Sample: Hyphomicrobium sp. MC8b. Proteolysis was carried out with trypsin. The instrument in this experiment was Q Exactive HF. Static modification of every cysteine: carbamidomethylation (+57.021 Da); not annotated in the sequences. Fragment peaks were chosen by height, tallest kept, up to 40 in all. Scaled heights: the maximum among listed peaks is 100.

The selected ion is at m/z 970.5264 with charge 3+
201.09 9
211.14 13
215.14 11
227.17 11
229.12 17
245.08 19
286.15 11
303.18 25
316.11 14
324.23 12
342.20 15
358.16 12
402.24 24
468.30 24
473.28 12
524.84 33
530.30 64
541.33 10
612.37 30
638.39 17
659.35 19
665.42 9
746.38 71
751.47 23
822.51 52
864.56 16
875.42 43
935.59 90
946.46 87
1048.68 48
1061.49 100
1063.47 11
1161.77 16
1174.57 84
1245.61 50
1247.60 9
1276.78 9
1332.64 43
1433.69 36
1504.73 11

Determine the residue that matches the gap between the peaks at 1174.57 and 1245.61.
Measured gap 71.04 versus residue mass 71.04: a match to alanine (A).

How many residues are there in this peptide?
The peptide is 28 residues long.

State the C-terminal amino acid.
Arginine, symbol R.

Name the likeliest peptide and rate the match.
AILKN[Deamidated]APILLLDEATSALDAESEGAVQR
Estimated probability: 95%

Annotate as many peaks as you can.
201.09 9 internal EA
211.14 13 internal PI
215.14 11 ?
227.17 11 internal IL
229.12 17 internal LD
245.08 19 internal DE
286.15 11 y2-NH3+
303.18 25 y2+
316.11 14 internal DEA
324.23 12 internal PIL
342.20 15 internal LLD
358.16 12 internal LDE
402.24 24 y3+
468.30 24 b9++
473.28 12 y4+
524.84 33 b10++
530.30 64 y5+
541.33 10 b5+
612.37 30 b6+
638.39 17 ?
659.35 19 y6+
665.42 9 internal PILLLD
746.38 71 y7+
751.47 23 ?
822.51 52 b8+
864.56 16 ?
875.42 43 y8+
935.59 90 b9+
946.46 87 y9+
1048.68 48 b10+
1061.49 100 y10+
1063.47 11 ?
1161.77 16 b11+
1174.57 84 y11+
1245.61 50 y12+
1247.60 9 ?
1276.78 9 b12+
1332.64 43 y13+
1433.69 36 y14+
1504.73 11 y15+

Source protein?
ATP-binding cassette, subfamily B (SAMN04488557_0839, A0A1I7MZB7, Hyphomicrobium facile), residues 515 to 542.

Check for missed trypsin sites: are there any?
Number missed: 1, directly after K4.

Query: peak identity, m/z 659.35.
m/z 659.35 = y6+; the last 6 residues (EGAVQR), charge 1+.

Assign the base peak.
The peak at m/z 1061.49 is the ion y10+, which here means the last 10 residues (DAESEGAVQR), charge 1+.